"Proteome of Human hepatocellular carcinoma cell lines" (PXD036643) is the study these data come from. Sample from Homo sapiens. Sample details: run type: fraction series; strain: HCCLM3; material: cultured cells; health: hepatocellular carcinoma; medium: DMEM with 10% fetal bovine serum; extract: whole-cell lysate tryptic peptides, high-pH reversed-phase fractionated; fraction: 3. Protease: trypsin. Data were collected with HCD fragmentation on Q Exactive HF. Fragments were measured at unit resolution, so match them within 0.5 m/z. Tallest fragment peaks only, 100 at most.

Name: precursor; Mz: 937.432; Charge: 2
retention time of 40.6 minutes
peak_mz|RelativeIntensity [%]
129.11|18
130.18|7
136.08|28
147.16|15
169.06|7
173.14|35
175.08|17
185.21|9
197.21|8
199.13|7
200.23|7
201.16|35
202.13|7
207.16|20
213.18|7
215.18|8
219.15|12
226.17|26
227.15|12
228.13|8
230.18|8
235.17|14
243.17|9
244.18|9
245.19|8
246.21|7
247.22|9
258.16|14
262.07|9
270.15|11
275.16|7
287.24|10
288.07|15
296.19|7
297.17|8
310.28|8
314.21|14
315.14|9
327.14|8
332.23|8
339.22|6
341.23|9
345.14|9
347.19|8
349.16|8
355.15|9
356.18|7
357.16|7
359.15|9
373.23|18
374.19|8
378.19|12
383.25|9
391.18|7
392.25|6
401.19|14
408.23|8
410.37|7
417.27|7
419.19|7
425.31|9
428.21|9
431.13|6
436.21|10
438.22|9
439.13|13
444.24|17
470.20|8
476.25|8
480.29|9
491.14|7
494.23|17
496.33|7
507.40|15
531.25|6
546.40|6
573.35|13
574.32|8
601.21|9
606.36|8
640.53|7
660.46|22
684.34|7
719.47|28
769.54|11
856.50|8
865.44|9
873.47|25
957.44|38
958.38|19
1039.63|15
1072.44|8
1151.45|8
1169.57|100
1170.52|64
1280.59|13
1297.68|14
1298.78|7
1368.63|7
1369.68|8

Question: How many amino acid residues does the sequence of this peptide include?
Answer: Residue count: 18.

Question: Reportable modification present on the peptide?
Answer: No modifications to list.

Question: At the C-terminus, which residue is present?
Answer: R, that is, arginine.

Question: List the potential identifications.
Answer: SLMSSAQPDTSYVASSSR (confidence 0.99)

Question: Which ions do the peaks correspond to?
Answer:
y11	1169.57
y11 M+1	1170.52
y9	957.44
b2	201.16
a2	173.14
imm(Y)	136.08
y9 M+1	958.38
y1	175.08
y5	507.40
b3-18	314.21
b4-18	401.19
y12	1297.68
y12-17	1280.59
y7	769.54
y4	436.21
y2-18	244.18
y2	262.07
b3	332.23
y6	606.36
y3	349.16
y10	1072.44
y8	856.50
y12 M+1	1298.78
a4	391.18
y13	1368.63

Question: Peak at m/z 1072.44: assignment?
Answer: The signal at m/z 1072.44 is annotated y10: the last 10 residues (DTSYVASSSR), charge 1+.